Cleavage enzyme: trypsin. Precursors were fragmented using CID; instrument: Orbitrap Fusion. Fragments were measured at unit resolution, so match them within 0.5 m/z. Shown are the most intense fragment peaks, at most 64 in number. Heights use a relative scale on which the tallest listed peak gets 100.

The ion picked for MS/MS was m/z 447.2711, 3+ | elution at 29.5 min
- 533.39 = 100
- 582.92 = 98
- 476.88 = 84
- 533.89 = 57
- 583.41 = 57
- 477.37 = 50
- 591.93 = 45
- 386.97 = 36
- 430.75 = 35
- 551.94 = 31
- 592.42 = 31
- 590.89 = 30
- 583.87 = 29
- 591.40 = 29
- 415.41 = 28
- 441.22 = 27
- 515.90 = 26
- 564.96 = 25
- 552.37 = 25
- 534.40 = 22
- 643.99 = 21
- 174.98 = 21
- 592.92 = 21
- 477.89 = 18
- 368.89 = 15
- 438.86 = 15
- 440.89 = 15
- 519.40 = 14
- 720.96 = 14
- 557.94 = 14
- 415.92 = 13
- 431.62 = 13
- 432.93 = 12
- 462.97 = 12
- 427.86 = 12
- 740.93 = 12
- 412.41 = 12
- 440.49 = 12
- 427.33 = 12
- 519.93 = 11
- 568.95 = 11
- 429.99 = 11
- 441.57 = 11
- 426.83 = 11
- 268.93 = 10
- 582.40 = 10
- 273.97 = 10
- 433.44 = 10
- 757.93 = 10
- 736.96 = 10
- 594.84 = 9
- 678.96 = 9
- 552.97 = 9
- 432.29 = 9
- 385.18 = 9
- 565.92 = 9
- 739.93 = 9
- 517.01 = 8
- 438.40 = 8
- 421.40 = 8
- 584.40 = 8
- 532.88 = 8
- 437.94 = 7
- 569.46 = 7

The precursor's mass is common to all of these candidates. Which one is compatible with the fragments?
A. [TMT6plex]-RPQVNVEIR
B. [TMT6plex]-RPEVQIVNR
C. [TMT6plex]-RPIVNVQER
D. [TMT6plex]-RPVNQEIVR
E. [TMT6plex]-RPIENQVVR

Selected: D, [TMT6plex]-RPVNQEIVR. Per candidate, the matched b and y ions number 5 for A, 4 for B, 4 for C, 12 for D and 5 for E.

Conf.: 99%
Fragment ions: [(174.98, "y1"), (273.97, "y2"), (386.97, "y3"), (412.41, "b5^2"), (441.22, "parent-H2O^3"), (476.88, "b6^2"), (515.90, "y4"), (517.01, "y4+i"), (533.39, "b7^2"), (582.92, "b8^2"), (643.99, "y5")]